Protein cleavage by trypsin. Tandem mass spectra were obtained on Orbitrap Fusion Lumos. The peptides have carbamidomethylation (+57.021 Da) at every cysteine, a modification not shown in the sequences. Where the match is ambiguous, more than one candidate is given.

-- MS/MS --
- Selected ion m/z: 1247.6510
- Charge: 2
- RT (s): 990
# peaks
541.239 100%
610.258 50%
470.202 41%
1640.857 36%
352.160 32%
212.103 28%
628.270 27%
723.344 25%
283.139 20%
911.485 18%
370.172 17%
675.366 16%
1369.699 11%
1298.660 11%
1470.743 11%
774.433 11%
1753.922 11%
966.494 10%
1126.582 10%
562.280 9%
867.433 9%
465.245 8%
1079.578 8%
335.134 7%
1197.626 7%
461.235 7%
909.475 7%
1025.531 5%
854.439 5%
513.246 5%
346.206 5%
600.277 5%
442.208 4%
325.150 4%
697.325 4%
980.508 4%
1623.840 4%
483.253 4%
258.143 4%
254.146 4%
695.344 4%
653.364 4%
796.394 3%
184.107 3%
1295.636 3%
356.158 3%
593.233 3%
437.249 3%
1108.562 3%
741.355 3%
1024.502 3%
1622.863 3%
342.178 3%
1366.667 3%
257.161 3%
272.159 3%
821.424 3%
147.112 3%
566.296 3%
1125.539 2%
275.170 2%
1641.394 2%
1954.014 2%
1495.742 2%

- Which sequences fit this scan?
  [Gln->pyro-Glu]-QFPNASLIGLTATATNHVLTDAQK (0.99)

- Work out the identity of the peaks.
  y1 (147.112), int PN-28 (184.107), int PN (212.103), y2-18 (257.161), y2-17 (258.143), int ASL (272.159), y2 (275.170), int PNA (283.139), y3 (346.206), b3 (356.158), int PNAS (370.172), a4 (442.208), y4 (461.235), b4 (470.202), int PNASL (483.253), a5 (513.246), b5 (541.239), y5 (562.280), a6 (600.277), b6-18 (610.258), b6 (628.270), y6 (675.366), b7-18 (723.344), b7 (741.355), y7 (774.433), b8 (854.439), y8 (911.485), y9 (1025.531), b11-17 (1108.562), y10 (1126.582), y11 (1197.626), y12 (1298.660), y13 (1369.699), y14 (1470.743), y16-18 (1622.863), y16-17 (1623.840), y16 (1640.857), y17 (1753.922)

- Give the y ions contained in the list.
  y1, y2, y3, y4, y5, y6, y7, y8, y9, y10, y11, y12, y13, y14, y16 and y17.

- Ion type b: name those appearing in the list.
  b3, b4, b5, b6, b7 and b8.